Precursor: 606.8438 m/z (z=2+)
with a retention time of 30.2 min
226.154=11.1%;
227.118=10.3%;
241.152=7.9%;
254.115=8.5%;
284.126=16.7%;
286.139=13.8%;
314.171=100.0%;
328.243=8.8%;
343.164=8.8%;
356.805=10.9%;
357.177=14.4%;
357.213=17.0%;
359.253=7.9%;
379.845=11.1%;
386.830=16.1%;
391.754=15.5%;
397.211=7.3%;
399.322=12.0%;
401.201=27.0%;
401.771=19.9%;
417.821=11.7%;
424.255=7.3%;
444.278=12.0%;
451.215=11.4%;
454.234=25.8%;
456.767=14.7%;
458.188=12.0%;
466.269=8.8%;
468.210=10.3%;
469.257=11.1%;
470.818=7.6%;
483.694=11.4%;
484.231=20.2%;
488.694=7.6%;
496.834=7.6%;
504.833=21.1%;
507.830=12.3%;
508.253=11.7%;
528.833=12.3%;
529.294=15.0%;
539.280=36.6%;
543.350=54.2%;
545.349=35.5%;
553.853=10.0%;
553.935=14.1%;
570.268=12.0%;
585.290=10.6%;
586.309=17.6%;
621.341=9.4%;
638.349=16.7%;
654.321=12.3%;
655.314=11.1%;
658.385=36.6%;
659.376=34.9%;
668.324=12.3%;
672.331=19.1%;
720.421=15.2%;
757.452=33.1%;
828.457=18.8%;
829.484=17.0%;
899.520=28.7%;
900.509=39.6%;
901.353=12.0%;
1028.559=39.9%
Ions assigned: 444.278 -> y4; 543.350 -> y5 +V; 658.385 -> y6 +D; 757.452 -> y7 +V; 899.520 -> y9 +AA; 1028.559 -> y10 +E; 314.171 -> b3 +AIE; 226.154 -> y2-H2O; 286.139 -> internal AVD; 357.177 -> internal AAVD; 401.201 -> internal VDVS
Putative peptide: AIEAAVDVSLPK, probability 99%
PTMs: none | Formula: C54H93N13O18 | Precursor error: -2.6 ppm | Explained intensity: 32% | Cleavages seen: 6 of 11 | Observed mass: 1211.673 Da | Order not fixed by the main ion series: A1-I2, S9-K12

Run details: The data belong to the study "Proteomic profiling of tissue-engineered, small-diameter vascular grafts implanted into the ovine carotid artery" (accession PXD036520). The sample originates from Ovis aries. Enzyme: trypsin. MS instrument: timsTOF Pro.